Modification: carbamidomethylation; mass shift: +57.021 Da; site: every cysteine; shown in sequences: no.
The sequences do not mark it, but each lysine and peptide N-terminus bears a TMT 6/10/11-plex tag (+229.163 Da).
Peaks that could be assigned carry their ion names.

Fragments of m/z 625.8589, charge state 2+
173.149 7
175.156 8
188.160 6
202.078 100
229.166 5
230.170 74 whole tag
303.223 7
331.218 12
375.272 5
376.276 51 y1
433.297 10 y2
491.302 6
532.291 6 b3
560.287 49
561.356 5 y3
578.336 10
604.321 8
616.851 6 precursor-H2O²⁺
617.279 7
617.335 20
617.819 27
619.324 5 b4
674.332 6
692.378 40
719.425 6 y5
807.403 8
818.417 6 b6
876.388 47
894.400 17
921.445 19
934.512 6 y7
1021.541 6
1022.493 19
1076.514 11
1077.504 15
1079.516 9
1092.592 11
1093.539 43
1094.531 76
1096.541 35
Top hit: SSQSAQGK
Probability correct: 0.90
Modifications: only the fixed ones; Mass error: +0.0 ppm; Share of listed intensity explained: 21%; Cleavages seen: 6 of 7; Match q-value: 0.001; Order not fixed by the main ion series: S2-Q3

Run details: Species: Chryseobacterium sp. P567. The sample: strain: WX1; material: cells; time: 24 h; medium: doxycycline degradation medium. Proteolytic enzyme: trypsin. For these measurements the instrument was Orbitrap Exploris 480 and fragmentation was done by HCD.